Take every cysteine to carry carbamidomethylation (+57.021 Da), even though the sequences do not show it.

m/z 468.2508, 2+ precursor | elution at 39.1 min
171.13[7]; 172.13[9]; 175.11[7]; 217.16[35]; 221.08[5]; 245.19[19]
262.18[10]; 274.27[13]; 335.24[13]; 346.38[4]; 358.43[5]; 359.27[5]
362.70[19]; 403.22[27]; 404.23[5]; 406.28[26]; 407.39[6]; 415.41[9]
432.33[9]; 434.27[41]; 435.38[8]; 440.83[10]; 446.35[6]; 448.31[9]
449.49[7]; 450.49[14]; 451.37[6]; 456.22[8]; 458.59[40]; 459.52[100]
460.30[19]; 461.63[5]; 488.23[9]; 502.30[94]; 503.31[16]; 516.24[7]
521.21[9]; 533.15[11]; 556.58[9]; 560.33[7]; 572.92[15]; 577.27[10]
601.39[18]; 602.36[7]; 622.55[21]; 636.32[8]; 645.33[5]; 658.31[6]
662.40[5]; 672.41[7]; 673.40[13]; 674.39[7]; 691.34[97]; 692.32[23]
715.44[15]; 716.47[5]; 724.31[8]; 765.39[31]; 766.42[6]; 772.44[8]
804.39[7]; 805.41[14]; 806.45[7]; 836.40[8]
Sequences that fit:
1. YGNVVEVR (99%)
Mods: none
Formula: C41H66N12O13
Monoisotopic mass: 934.4872 Da
Intensity explained: 43%
Order not shown by the fragments: none
Peak annotations: {"y1": 175.11, "b2": 221.08, "y2": 274.27, "b3": 335.24, "y6²⁺": 358.43, "y3": 403.22, "y3 13C": 404.23, "a4": 406.28, "b4": 434.27, "b4 13C": 435.38, "precursor-H2O²⁺": 459.52, "y4": 502.30, "y4 13C": 503.31, "b5-NH3": 516.24, "b5": 533.15, "y5": 601.39, "y5 13C": 602.36, "b6-NH3": 645.33, "b6": 662.40, "y6": 715.44, "y6 13C": 716.47, "y7": 772.44}

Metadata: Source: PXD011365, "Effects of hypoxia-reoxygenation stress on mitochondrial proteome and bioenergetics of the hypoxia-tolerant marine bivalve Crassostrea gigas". Taxon: Magallana gigas. Sample conditions: material: gill mitochondria; extract: phosphoprotein-enriched mitochondrial proteins. Digest: trypsin. Fragmentation method: CID. MS2 resolution: low (0.5 m/z tolerance).